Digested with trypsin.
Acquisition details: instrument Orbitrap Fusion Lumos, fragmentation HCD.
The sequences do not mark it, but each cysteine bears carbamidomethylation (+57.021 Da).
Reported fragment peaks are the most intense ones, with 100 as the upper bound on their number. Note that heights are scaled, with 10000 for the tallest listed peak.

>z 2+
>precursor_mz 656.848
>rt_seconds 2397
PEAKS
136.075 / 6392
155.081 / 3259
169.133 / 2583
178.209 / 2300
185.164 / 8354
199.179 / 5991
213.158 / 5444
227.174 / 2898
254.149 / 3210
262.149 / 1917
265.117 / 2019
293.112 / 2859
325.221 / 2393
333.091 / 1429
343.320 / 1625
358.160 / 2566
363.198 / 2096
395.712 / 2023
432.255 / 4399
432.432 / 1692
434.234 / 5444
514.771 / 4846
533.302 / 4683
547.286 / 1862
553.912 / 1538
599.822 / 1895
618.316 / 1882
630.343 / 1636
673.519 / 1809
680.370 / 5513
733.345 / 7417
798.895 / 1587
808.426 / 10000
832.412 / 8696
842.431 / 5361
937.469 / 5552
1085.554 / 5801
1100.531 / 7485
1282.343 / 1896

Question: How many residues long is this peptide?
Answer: 11 amino acid residues.

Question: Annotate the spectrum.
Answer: y2+ = 262.149, y3+ = 363.198, y4+ = 434.234, y5+ = 533.302, y6+ = 680.370, y7+ = 808.426, y8+ = 937.469, y9+ = 1100.531, b2+ = 213.158, y7-H2O++ = 395.712, a2+ = 185.164, int YE-CO = 265.117, int YE = 293.112, imm. Y = 136.075

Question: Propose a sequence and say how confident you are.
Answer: VLYEQFVATSR
ID confidence: near certain, 99%
Probable co-eluting peptide: ILGPVVDADGISR (2+, m/z 656.37): b2+ = 227.174, y4+ = 432.255, y6+ = 618.316, y7+ = 733.345, y8+ = 832.412, y11+ = 1085.554